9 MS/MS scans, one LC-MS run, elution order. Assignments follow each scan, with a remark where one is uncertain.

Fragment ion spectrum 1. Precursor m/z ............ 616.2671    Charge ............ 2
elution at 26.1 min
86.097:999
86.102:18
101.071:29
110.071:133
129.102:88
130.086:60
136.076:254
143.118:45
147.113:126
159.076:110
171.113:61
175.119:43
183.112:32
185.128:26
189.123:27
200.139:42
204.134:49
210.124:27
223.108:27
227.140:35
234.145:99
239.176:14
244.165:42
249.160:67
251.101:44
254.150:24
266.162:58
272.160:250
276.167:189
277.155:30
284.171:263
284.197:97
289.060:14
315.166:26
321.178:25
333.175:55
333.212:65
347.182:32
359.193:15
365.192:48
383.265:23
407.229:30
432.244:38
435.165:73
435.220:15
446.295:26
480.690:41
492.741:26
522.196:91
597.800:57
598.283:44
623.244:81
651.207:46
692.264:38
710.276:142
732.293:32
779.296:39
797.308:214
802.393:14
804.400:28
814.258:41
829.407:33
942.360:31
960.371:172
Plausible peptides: {"TGIYSSTSC(+47.98)HK": 0.90}
Monoisotopic mass: 1230.5187 Da; Mass error: +0.8 ppm; Cleavages seen: 9 of 10
Peak labels: y1 +K 147.113 | y2 +H 284.171 | y3 +C(+47.98) 435.165 | y4 +S 522.196 | y5 +T 623.244 | y6 +S 710.276 | y7 +S 797.308 | y8 +Y 960.371 | y8++ 480.690 | b2 +TG 159.076 | b3 +I 272.160 | b4 +Y 435.220 | y1-H2O 129.102 | y1-NH3 130.086 | y2-H2O 266.162 | y6-H2O 692.264 | y7-H2O 779.296 | y8-H2O 942.360 | b3-H2O 254.150 | a3 244.165 | a4 407.229 | internal GI-CO 143.118 | internal GI 171.113 | internal YS-CO 223.108 | internal IY-CO 249.160 | internal YS 251.101 | internal IY 277.155 | internal C(+47.98)H 289.060 | immonium L/I 86.097 | immonium H 110.071 | immonium Y 136.076

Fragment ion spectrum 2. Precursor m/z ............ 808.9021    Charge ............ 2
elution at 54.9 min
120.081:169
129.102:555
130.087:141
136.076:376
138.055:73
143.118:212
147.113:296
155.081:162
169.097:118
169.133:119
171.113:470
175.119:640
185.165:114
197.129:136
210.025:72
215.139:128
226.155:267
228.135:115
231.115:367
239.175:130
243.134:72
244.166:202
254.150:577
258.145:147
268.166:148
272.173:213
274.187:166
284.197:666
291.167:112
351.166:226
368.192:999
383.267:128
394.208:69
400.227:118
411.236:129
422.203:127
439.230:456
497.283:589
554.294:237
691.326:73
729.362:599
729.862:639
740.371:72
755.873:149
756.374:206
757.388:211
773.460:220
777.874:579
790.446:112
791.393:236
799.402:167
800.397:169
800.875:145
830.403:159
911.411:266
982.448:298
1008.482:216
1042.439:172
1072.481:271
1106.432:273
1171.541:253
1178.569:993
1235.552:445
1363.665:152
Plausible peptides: {"(+26.02)-LNNAPVAGYEGDVGSK": 0.85}
Monoisotopic mass: 1615.7842 Da; Mass error: +3.4 ppm; Cleavages seen: 8 of 15
Peak labels: y1 +K 147.113 | y3 +GS 291.167 | y7 691.326 | y9 +GY 911.411 | y10 +A 982.448 | y12 +PV 1178.569 | b2 +(+26.02)-LN 254.150 | b3 +N 368.192 | b4 +A 439.230 | y1-H2O 129.102 | y1-NH3 130.087 | b3-NH3 351.166 | b4-NH3 422.203 | a2 226.155 | a4 411.236 | internal VAG 228.135 | internal APV 268.166 | immonium Y 136.076

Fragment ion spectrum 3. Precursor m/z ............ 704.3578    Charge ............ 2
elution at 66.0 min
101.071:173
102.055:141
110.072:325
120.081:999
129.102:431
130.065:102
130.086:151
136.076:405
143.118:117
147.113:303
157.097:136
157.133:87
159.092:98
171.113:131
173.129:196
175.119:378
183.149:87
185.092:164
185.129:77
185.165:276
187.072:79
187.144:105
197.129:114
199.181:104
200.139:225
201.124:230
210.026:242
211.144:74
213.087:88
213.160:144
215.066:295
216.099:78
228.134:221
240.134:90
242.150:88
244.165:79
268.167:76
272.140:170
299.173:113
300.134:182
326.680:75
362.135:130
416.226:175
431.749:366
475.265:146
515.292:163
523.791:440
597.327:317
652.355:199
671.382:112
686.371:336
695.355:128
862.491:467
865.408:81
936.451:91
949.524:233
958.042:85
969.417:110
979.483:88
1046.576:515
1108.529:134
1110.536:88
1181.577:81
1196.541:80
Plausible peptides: {"(+42.01)-GDFPSPIHVSGPR": 0.85}
Monoisotopic mass: 1406.6943 Da; Mass error: +4.8 ppm; Cleavages seen: 8 of 12
Peak labels: y1 +R 175.119 | y4 +SGP 416.226 | y5 +V 515.292 | y6 +H 652.355 | y6++ 326.680 | y8 +PI 862.491 | y8++ 431.749 | y9 +S 949.524 | y9++ 475.265 | y10 +P 1046.576 | y10++ 523.791 | y11++ +F 597.327 | b2 +(+42.01)-GD 215.066 | b3 +F 362.135 | a2 187.072 | parent-H2O++ 695.355 | internal PS-CO 157.097 | internal PI-CO 183.149 | internal PS 185.092 | internal PI 211.144 | immonium H 110.072 | immonium F 120.081

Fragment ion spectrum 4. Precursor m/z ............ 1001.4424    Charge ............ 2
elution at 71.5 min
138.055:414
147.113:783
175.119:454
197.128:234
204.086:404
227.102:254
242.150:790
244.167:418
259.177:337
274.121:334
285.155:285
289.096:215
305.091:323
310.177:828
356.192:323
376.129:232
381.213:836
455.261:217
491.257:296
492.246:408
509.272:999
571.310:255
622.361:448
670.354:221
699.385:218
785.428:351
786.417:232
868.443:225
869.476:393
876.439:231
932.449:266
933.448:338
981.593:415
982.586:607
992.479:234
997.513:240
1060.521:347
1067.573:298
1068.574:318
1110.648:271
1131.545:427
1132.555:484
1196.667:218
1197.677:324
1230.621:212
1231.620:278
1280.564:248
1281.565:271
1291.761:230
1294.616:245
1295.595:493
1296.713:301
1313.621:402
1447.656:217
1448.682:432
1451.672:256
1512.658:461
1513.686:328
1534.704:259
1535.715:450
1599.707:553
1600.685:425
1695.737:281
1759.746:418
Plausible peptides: {"GAIC(+57.02)SGC(+57.02)YAQ(+0.98)M(+15.99)YIQAYK via the M+1 peak": 0.65, "GAIC(+57.02)SGC(+57.02)YAQM(+15.99)YIQAYK via the M+2 peak": 0.20}
Deamidation and a 13C precursor both add about 1 Da.
Peak labels (first sequence): y1 +K 147.113 | y2 +Y 310.177 | y3 +A 381.213 | y4 +Q 509.272 | y5 +I 622.361 | y6 +Y 785.428 | y7 +M(+15.99) 932.449 | y9 +AQ(+0.98) 1132.555 | y10 +Y 1295.595 | y12 +GC(+57.02) 1512.658 | y13 +S 1599.707 | y14 +C(+57.02) 1759.746 | b3 +GAI 242.150 | y4-NH3 492.246 | internal C(+57.02)SG 305.091 | y7 isotope 933.448

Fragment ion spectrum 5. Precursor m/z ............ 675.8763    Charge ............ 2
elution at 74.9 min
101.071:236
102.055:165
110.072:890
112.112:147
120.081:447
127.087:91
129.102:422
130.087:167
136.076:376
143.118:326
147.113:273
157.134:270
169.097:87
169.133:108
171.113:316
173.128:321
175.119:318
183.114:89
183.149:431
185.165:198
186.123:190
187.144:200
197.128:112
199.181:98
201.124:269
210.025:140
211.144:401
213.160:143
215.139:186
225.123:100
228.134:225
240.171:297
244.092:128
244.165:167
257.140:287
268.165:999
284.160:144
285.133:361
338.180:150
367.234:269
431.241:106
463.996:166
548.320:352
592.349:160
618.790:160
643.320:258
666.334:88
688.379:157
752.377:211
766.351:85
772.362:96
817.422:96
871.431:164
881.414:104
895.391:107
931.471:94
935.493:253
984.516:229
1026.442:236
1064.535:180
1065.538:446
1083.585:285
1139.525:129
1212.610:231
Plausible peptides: {"(+26.02)-IQVLVEPDHFK": 0.85}
Monoisotopic mass: 1349.7343 Da; Mass error: +2.7 ppm; Cleavages seen: 7 of 10
Peak labels: y1 +K 147.113 | y3 +HF 431.241 | y5 +PD 643.320 | y6 +E 772.362 | y7 +V 871.431 | y8 +L 984.516 | y9 +V 1083.585 | b2 +(+26.02)-IQ 268.165 | b3 +V 367.234 | y1-H2O 129.102 | y1-NH3 130.087 | a1 112.112 | a2 240.171 | immonium Q 101.071 | immonium E 102.055 | immonium H 110.072 | immonium F 120.081

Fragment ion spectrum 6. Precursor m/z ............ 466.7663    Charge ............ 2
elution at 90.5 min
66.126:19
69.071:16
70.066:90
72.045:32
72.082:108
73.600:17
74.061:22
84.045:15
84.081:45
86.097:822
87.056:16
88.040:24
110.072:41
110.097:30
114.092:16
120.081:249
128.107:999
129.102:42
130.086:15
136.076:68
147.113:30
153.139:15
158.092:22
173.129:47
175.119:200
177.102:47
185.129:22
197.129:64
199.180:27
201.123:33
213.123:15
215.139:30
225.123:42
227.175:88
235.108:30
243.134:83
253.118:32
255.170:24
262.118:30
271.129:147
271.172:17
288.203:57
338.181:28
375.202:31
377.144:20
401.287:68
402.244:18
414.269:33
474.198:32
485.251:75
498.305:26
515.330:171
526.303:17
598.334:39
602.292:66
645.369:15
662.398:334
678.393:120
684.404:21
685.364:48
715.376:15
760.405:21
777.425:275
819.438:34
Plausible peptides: {"(+42.01)-LDFNLIR": 0.85}
Monoisotopic mass: 931.5127 Da; Mass error: +5.7 ppm; Cleavages seen: 6 of 6
Peak labels: y1 +R 175.119 | y2 +I 288.203 | y3 +L 401.287 | y4 +N 515.330 | y5 +F 662.398 | y6 +D 777.425 | b2 +(+42.01)-LD 271.129 | y1-NH3 158.092 | y4-NH3 498.305 | y5-NH3 645.369 | y6-NH3 760.405 | b2-H2O 253.118 | a1 128.107 | a2 243.134 | internal LI-CO 199.180 | internal LI 227.175 | internal FN 262.118 | internal FNL 375.202 | internal DFN 377.144 | immonium L/I 86.097 | immonium N 87.056 | immonium D 88.040 | immonium F 120.081

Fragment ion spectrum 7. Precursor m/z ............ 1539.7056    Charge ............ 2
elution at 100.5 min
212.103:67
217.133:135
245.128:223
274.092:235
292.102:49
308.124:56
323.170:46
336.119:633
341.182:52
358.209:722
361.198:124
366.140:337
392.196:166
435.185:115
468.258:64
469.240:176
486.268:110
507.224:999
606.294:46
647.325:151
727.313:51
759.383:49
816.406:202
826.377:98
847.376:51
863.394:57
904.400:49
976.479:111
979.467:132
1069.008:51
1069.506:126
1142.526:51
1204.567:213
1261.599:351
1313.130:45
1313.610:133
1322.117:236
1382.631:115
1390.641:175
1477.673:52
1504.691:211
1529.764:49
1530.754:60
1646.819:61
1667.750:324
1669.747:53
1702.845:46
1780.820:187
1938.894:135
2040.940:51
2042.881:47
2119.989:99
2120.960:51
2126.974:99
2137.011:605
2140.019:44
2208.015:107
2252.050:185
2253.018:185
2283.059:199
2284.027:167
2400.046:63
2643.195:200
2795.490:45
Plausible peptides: {"DGYVPFFDPTGTIYNEGPQYGC(+57.02)IQPNK via the M+1 peak": 0.99}
Monoisotopic mass: 3076.3913 Da; Cleavages seen: 16 of 26
Peak labels: y3 +PNK 358.209 | y4 +Q 486.268 | y6 +C(+57.02)I 759.383 | y7 +G 816.406 | y8 +Y 979.467 | y10 +PQ 1204.567 | y11 +G 1261.599 | y12 +E 1390.641 | y13 +N 1504.691 | y14 +Y 1667.750 | y15 +I 1780.820 | y17 +GT 1938.894 | y19 +PT 2137.011 | y19++ 1069.008 | y20 +D 2252.050 | y23 +PFF 2643.195 | y23++ 1322.117 | b3 +DGY 336.119 | b4 +V 435.185 | b7 +PFF 826.377 | y3-NH3 341.182 | y4-H2O 468.258 | y4-NH3 469.240 | y19-NH3 2119.989 | y23-NH3++ 1313.610 | b15-H2O 1669.747 | a3 308.124 | internal PN 212.103 | internal PF-CO 217.133 | internal PF 245.128 | internal PFF 392.196 | internal PFFD 507.224 | y19++ isotope 1069.506

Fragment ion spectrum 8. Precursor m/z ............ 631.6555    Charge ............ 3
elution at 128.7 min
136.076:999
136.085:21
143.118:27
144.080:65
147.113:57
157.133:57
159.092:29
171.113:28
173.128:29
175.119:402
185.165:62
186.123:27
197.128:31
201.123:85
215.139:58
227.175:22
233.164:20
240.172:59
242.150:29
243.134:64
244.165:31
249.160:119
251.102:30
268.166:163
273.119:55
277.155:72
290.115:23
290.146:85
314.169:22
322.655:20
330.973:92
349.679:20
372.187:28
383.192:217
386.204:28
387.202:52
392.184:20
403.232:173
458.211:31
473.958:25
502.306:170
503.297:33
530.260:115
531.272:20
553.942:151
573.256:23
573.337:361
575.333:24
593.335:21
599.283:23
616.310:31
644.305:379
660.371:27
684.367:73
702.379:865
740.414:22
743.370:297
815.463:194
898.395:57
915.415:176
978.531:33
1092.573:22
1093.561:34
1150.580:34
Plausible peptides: {"(+26.02)-LQDFNVGDYIEAVLDR": 0.90}
Monoisotopic mass: 1891.9316 Da; Mass error: +6.9 ppm; Cleavages seen: 14 of 15
Peak labels: y1 +R 175.119 | y2 +D 290.146 | y3 +L 403.232 | y4 +V 502.306 | y5 +A 573.337 | y6 +E 702.379 | y7 +I 815.463 | y8 +Y 978.531 | y9 +D 1093.561 | y10 +G 1150.580 | b2 +(+26.02)-LQ 268.166 | b3 +D 383.192 | b4 +F 530.260 | b5 +N 644.305 | b6 +V 743.370 | b8 +GD 915.415 | y2-NH3 273.119 | y3-NH3 386.204 | y6-H2O 684.367 | b8-NH3 898.395 | a2 240.172 | a5 616.310 | internal AV-CO 143.118 | internal AV 171.113 | internal IE-CO 215.139 | internal IE 243.134 | internal YI-CO 249.160 | internal YI 277.155 | internal IEA 314.169 | internal DYI 392.184 | immonium Y 136.076

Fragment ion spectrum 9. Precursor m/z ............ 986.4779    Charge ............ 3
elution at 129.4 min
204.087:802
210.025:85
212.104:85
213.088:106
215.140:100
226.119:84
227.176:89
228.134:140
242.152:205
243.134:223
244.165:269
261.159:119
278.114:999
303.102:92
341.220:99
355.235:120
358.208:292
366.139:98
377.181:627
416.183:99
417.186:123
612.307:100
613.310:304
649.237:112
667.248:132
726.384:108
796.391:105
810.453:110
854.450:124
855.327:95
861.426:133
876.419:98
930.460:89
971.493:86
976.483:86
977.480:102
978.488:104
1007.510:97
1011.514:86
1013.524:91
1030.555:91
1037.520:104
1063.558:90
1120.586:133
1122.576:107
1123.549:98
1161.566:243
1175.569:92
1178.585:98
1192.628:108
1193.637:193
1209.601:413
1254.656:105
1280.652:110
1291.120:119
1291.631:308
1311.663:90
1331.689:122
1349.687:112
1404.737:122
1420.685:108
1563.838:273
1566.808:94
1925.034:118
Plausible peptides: {"YNVYPTYDFAC(+57.02)PIVDSIEGVTH(+57.02)ALR": 0.35}
Peak labels: y7 810.453 | y11 1254.656 | y14 +PIV 1563.838 | y17++ +FAC(+57.02) 971.493 | y21++ 1209.601 | y22++ +Y 1291.120 | b2 +YN 278.114 | b3 +V 377.181 | y10-NH3 1122.576 | y22++ isotope 1291.631

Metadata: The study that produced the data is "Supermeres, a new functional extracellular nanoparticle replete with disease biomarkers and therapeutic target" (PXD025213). organism=Homo sapiens. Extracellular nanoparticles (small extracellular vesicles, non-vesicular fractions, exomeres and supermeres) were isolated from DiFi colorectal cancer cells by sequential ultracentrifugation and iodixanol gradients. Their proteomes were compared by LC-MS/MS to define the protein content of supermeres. Cleavage enzyme: trypsin. Acquisition: HCD on Q Exactive Plus.